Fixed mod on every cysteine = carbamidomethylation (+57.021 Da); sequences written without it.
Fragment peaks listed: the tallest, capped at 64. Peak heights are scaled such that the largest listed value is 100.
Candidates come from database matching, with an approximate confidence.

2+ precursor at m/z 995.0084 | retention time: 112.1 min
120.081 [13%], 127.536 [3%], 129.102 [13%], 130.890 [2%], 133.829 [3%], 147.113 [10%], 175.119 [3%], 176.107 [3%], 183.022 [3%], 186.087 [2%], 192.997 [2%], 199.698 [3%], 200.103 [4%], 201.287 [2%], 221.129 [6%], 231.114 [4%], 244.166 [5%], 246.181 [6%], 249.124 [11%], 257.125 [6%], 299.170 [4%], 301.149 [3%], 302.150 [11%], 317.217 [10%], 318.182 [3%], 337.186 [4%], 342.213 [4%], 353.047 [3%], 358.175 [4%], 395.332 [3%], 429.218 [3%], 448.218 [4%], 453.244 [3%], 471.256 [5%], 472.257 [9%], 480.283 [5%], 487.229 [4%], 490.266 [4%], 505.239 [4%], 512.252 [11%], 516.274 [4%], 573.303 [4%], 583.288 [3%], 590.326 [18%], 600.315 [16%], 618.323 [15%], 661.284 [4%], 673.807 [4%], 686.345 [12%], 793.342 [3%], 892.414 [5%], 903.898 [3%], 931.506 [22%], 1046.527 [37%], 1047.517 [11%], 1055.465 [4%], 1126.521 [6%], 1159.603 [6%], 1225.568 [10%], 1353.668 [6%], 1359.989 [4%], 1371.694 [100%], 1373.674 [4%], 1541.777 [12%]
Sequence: FTAQGLPDLN(+0.98)HSQVYAVK
P(correct): 95%
Elemental formula: C90H137N23O28
Error: +1.0 ppm
Protein: Regulator of nonsense transcripts 1 (UPF1, Q92900)
Protein positions: 474-491
Organism: Homo sapiens
Stretches of unproven order: F1-T2, A3-Q4, P7-D8, H11-V14
What each peak is: y1 at 147.113, y2 at 246.181, y3 at 317.217, y4 at 480.283, y8 at 931.506, y9 at 1046.527, y10 at 1159.603, y12 at 1371.694, y12²⁺ at 686.345, y14 at 1541.777, b2 at 249.124, b4 at 448.218, b5 at 505.239, b6 at 618.323, y1-H2O at 129.102, y12-H2O at 1353.668, b2-H2O at 231.114, b3-H2O at 302.150, b5-H2O at 487.229, b6-H2O at 600.315, a2 at 221.129, a6 at 590.326, int QG at 186.087, int AQ at 200.103, int AQG at 257.125, int QGL at 299.170, int TAQ at 301.149, imm. F at 120.081

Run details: organism=Homo sapiens. Sample conditions: strain: MCF7; material: cell line. Digestion was done with trypsin. Precursor fragmentation: HCD.